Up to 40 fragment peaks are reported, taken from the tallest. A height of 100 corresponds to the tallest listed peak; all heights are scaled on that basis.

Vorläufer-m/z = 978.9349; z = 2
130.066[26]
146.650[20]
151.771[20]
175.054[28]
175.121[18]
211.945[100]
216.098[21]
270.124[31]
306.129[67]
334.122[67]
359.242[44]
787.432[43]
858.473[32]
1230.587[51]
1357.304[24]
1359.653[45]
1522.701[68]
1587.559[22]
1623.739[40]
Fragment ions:
  175.121 y1 +R
  359.242 y3 +AL
  787.432 y7
  858.473 y8 +A
  1230.587 y11 +NEE
  1359.653 y12 +E
  1522.701 y13 +Y
  1623.739 y14 +T
  334.122 b2 +M(ox)W
  270.124 b2-CH4SO
  306.129 a2
First choice: M(ox)WTYENEEAAIEDALR
Confidence: very high
Modified residues: oxidation on M1
Formula: C84H125N21O31S
Monoisotopic mass: 1955.8571 Da
Error: -1.0 ppm
Share of listed intensity explained: 66%
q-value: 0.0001
Species: Bacillus subtilis
Observed mass: 1955.855 Da

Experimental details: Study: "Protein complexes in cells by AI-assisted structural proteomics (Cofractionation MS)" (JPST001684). Origin (species): Bacillus subtilis subsp. subtilis str. 168. Sample conditions: strain: 168. Peptides were generated by digestion with trypsin. Spectra from Q Exactive.